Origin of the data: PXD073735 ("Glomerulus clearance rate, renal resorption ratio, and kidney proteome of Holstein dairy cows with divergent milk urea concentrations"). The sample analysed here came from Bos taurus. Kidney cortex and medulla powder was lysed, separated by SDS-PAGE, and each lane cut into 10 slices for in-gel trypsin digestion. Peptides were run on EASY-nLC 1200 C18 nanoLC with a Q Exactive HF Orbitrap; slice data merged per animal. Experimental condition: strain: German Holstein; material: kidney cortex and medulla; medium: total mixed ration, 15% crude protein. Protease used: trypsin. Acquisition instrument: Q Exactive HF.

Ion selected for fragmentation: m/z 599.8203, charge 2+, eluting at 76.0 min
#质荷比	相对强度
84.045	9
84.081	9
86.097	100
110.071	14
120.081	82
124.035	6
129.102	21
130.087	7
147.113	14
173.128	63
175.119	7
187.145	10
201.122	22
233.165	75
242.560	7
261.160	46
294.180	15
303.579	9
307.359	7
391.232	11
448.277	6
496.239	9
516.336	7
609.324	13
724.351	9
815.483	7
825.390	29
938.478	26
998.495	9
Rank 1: FLITDISDFK
Probability correct: 99%
Next best: none
Molecular formula: C57H87N11O17 | Share of listed intensity explained: 83% | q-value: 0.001 | Peptide ends: one end was not made by the enzyme | Order not shown by the fragments: F1-L2, S7-D8
Annotation: 84.081 = immonium K-NH3, 86.097 = immonium L/I, 120.081 = immonium F, 129.102 = y1-H2O, 130.087 = y1-NH3, 147.113 = y1, 173.128 = int IS-CO, 201.122 = int IS, 233.165 = a2, 261.160 = b2, 294.180 = y2, 496.239 = y4, 609.324 = y5, 724.351 = y6, 825.390 = y7, 938.478 = y8